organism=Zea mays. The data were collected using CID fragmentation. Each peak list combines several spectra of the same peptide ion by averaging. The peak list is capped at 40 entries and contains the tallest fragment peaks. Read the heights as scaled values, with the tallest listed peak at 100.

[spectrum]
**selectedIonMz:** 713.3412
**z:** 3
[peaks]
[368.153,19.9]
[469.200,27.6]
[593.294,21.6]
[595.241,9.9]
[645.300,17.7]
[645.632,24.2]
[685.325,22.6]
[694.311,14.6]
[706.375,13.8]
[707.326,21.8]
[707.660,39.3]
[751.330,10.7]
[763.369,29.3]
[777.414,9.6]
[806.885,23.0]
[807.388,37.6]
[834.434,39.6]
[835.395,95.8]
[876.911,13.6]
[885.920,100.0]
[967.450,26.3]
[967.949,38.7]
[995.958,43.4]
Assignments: y17^2 = 885.920; y16^2 = 835.395; y19^2 = 995.958; y8 = 834.434; precursor-NH3^3 = 707.660; y18^2 M+1 = 967.949; y15^2 M+1 = 807.388; y14^2 = 763.369; b4 = 469.200; y18^2 = 967.450; y18^3 M+1 = 645.632; y15^2 = 806.885; y12^2 = 685.325; precursor-H2O^3 = 707.326; y5 = 593.294; b3 = 368.153; y18^3 = 645.300; b7-H2O = 694.311; y6 = 706.375; y17-H2O^2 = 876.911; b8-H2O = 751.330; b6-H2O = 595.241; y7 = 777.414
Suggested sequence: FGYTGSVGPDHWGALSPSFR
Probability correct: 99%
Monoisotopic mass: 2137.0017 Da
Share of listed intensity explained: 100%
Bonds covered: 11 of 19